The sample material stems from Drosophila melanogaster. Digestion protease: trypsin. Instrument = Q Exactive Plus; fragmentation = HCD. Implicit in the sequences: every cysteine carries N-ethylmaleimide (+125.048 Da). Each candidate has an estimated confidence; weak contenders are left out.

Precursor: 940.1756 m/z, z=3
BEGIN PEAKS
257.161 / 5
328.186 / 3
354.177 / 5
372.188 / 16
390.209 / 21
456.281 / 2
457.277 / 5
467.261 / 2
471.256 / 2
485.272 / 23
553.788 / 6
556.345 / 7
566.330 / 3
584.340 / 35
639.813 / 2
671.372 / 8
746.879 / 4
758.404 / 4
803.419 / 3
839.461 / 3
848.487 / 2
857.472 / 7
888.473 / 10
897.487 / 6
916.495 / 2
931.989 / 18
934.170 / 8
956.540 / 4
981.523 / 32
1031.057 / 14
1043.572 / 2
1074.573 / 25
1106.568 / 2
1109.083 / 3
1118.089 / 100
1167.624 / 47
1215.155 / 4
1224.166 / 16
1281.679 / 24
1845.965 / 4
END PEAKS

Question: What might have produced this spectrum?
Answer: AGKDLVSSVVSGLLTIGDRFGGALDGSAR 99%

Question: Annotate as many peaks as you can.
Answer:
  1118.09 y23++
  1167.62 y24++
  584.34 b6
  981.52 y20++
  1074.57 y22++
  1281.68 y26++
  485.27 b5
  390.21 y4
  931.99 y19++
  372.19 b4
  1224.17 y25++
  1031.06 y21++
  888.47 y18++
  934.17 parent-H2O+++
  671.37 b7
  857.47 b9
  556.35 a6
  897.49 y27+++
  553.79 y11++
  457.28 a5
  257.16 b3
  354.18 b4-H2O
  956.54 b10
  1215.16 b25++
  758.40 b8
  746.88 y15++
  1109.08 y23-H2O++
  803.42 y16++
  566.33 b6-H2O
  839.46 b9-H2O
  328.19 int DLV
  1106.57 y11
  1043.57 b11
  916.50 y28+++
  639.81 y13++
  467.26 b5-H2O
  456.28 int KDLV